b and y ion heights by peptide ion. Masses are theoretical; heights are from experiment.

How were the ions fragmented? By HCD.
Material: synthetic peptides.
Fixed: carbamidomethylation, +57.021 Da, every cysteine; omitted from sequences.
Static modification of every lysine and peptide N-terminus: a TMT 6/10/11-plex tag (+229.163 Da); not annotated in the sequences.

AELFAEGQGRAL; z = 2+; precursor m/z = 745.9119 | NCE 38
132.102 7 y1
203.139 15 y2
301.207 54 b1
359.240 5 y3
416.262 10 y4
430.250 100 b2
543.334 57 b3
601.342 65 y6
644.846 37 b10++
680.365 7 b11++
690.402 67 b4
730.384 11 y7
761.440 45 b5
801.421 20 y8
890.482 33 b6
947.504 12 b7
948.490 27 y9
1061.574 21 y10
1075.562 7 b8
1132.584 5 b9
1190.616 16 y11

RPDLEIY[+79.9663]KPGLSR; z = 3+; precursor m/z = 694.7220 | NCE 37
175.119 86 y1
193.639 4 b1++
262.151 31 y2
299.679 84 b3++
356.221 5 b4++
375.235 9 y3
386.271 100 b1
420.742 52 b5++
432.257 4 y4
443.787 9 y6++
477.285 13 b6++
529.309 64 y5
565.302 9 y7++
598.351 98 b3
621.844 31 y8++
686.365 26 y9++
711.435 9 b4
742.907 78 y10++
777.428 28 b8++
840.478 26 b5
848.947 59 y12++
854.465 5 b10++
911.007 10 b11++
954.523 34 b12++
1129.597 6 y7
1484.807 5 y10

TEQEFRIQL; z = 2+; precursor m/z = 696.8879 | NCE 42
132.102 5 y1
260.160 14 y2
331.218 30 b1
373.245 4 y3
460.260 55 b2
510.769 34 b6++
529.346 6 y4
567.311 7 b7++
588.319 52 b3
631.341 7 b8++
676.414 46 y5
717.362 100 b4
805.457 8 y6
864.430 30 b5
933.515 24 y7
1062.558 13 y8

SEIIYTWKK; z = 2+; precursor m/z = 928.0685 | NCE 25
317.202 27 b1
376.276 63 y1
446.245 57 b2
510.834 18 y4++
559.329 73 b3
592.366 18 y5++
648.908 12 y6++
672.413 94 b4
705.450 18 y7++
733.534 41 y2
740.434 51 b8++
835.476 63 b5
919.613 96 y3
936.524 49 b6
1020.661 63 y4
1183.724 100 y5
1296.808 67 y6
1409.892 27 y7

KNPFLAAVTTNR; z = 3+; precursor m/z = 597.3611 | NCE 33
175.119 49 y1
289.162 3 y2
294.218 20 b1++
351.239 72 b2++
390.210 4 y3
399.766 23 b3++
473.300 100 b4++
491.257 18 y4
529.842 79 b5++
565.360 75 b6++
587.428 6 b1
590.326 27 y5
600.879 89 b7++
650.413 37 b8++
661.363 29 y6
700.937 13 b9++
701.471 19 b2
732.400 65 y7
808.482 14 b11++
845.484 40 y8
992.552 6 y9
1089.605 20 y10
1203.648 8 y11

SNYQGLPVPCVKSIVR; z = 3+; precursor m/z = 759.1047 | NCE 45
175.119 45 y1
274.187 4 y2
317.202 18 b1
387.271 2 y3
431.245 58 b2
474.303 7 y4
594.308 35 b3
692.421 2 y10++
722.367 38 b4
779.389 100 b5
831.561 2 y5
892.473 27 b6
930.630 3 y6
1088.594 3 b8
1090.660 3 y7
1187.713 32 y8
1286.782 4 y9
1383.834 14 y10

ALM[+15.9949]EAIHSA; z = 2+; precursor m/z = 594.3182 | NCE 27
177.087 2 y2
301.207 1 b1
314.146 50 y3
414.291 1 b2
427.230 4 y4
498.267 3 y5
506.278 100 b7++
549.794 60 b8++
561.327 1 b3
690.369 6 b4
761.406 17 b5
874.491 48 b6

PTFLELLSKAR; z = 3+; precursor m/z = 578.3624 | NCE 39
175.119 50 y1
246.156 8 y2
302.211 5 y3++
327.223 1 b1
345.727 10 y4++
402.269 10 y5++
428.271 18 b2
458.811 100 y6++
523.332 8 y7++
575.339 47 b3
579.874 11 y8++
603.414 5 y3
653.408 14 y9++
688.423 28 b4
690.446 22 y4
703.932 13 y10++
744.466 16 b9++
779.984 28 b10++
803.530 15 y5
817.466 60 b5
916.614 10 y6
930.550 19 b6
1043.634 3 b7
1045.657 12 y7
1158.741 7 y8
1305.809 2 y9
1406.857 3 y10

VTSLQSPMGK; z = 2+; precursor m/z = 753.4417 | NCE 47
329.239 100 b1
376.276 42 y1
430.286 64 b2
433.297 56 y2
517.318 88 b3
564.338 16 y3
630.402 30 b4
661.390 53 y4
748.422 23 y5
758.461 23 b5
845.493 5 b6
876.481 3 y6

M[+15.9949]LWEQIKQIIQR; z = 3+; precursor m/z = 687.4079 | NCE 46
175.119 100 y1
303.178 22 y2
377.206 19 b1
416.262 23 y3
490.290 15 b2
507.835 8 y6++
529.346 17 y4
564.377 8 y7++
628.406 15 y8++
657.404 25 y5
676.369 7 b3
692.927 13 y9++
702.410 5 b7++
766.439 3 b8++
785.967 16 y10++
805.412 5 b4
842.509 16 y11++
933.470 5 b5
1014.662 17 y6
1127.746 10 y7
1255.805 10 y8
1384.847 14 y9
1570.927 5 y10

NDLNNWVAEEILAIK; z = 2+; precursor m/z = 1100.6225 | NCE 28
344.213 14 b1
376.276 100 y1
459.240 54 b2
489.360 51 y2
560.397 67 y3
572.324 18 b3
673.481 32 y4
686.367 15 b4
786.565 14 y5
800.410 26 b5
915.608 20 y6
986.489 33 b6
1044.650 19 y7
1085.558 60 b7
1115.687 55 y8
1156.595 20 b8
1214.756 30 y9
1285.637 19 b9
1400.835 5 y10
1414.680 12 b10
1514.878 6 y11
1527.764 12 b11
1628.921 5 y12
1640.848 9 b12
1711.885 8 b13
1742.005 10 y13
1824.969 7 b14

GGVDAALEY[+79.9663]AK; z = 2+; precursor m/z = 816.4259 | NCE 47
287.192 23 b1
344.213 40 b2
376.276 31 y1
443.282 17 b3
447.313 15 y2
558.308 100 b4
629.346 36 b5
690.343 4 y3
700.383 32 b6
813.467 10 b7
819.385 1 y4
932.469 1 y5
942.509 9 b8

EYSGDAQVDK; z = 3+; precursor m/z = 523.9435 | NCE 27
246.155 2 y2++
295.689 3 y3++
359.718 6 y4++
376.276 24 y1
395.237 4 y5++
491.303 100 y2
522.276 13 b2
524.777 7 y8++
590.371 71 y3
609.308 4 b3
666.330 4 b4
718.430 15 y4
781.357 16 b5
789.467 3 y5
852.394 11 b6
980.452 3 b7